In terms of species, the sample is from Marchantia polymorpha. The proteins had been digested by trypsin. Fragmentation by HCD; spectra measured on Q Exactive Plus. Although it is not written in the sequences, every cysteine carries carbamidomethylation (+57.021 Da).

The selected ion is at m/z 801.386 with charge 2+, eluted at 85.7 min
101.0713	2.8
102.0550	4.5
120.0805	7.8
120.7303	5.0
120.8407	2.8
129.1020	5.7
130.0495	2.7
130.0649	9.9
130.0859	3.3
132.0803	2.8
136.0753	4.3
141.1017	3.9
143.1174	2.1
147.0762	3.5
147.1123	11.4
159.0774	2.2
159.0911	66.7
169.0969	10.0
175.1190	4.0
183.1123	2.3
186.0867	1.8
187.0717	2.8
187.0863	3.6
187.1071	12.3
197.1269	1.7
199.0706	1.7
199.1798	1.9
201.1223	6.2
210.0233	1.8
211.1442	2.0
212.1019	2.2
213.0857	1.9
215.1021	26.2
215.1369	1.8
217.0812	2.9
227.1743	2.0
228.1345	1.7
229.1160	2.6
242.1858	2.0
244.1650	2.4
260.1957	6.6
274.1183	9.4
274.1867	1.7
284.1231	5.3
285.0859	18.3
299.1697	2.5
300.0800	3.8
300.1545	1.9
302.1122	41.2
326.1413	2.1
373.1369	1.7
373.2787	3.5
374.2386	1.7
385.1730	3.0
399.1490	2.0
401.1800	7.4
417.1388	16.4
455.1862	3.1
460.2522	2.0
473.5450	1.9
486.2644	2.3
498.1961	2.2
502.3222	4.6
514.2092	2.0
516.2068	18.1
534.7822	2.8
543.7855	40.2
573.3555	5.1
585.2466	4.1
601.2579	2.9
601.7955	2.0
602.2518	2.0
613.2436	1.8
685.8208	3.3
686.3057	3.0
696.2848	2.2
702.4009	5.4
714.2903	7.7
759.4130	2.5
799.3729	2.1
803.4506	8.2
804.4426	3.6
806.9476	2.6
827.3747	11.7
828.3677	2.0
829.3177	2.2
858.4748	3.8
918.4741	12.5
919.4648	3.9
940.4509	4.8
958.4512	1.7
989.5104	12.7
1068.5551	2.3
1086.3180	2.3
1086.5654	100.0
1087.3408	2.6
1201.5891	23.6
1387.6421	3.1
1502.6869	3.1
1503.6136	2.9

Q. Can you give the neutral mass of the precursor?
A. With 1.00728 as the proton mass, (m/z − 1.00728) × 2 = 1600.757 Da.

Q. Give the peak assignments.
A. 102.0550 [Imm-E] | 129.1020 [y1-H2O] | 130.0859 [y1-NH3] | 141.1017 [int. PA-CO] | 147.1123 [y1] | 159.0774 [int. AD-CO] | 159.0911 [Imm-W] | 169.0969 [int. PA] | 187.0717 [int. AD] | 187.1071 [a2] | 199.0706 [int. DT-H2O] | 199.1798 [int. LL-CO] | 213.0857 [int. DP] | 215.1021 [b2] | 217.0812 [int. DT] | 227.1743 [int. LL] | 242.1858 [y2-H2O] | 260.1957 [y2] | 274.1183 [int. DW-CO] | 284.1231 [int. DPA] | 302.1122 [int. DW] | 373.2787 [y3] | 385.1730 [int. PADT] | 399.1490 [int. DPAD] | 401.1800 [b3] | 417.1388 [int. DWD] | 498.1961 [b4-H2O] | 502.3222 [y4] | 514.2092 [int. PADTE] | 516.2068 [b4] | 534.7822 [y10-H2O^2] | 543.7855 [y10^2] | 573.3555 [y5] | 585.2466 [int. PADTEA] | 685.8208 [y12-NH3^2] | 702.4009 [y6] | 803.4506 [y7] | 918.4741 [y8] | 989.5104 [y9] | 1068.5551 [y10-H2O] | 1086.5654 [y10] | 1201.5891 [y11] | 1502.6869 [y13]

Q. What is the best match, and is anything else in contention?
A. VDWDPADTEAELLK
ID confidence: secure, 99%
Lower-ranked matches: none found

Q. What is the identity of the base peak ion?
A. m/z 1086.5654 is identified as y10, representing the last 10 residues (PADTEAELLK), charge 1+.

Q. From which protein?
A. IST1-like protein (AXG93_2528s1700, A0A176WPP9), residues 240 to 253; the same sequence is also encoded elsewhere (other genes: 1).

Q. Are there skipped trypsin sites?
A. It has none.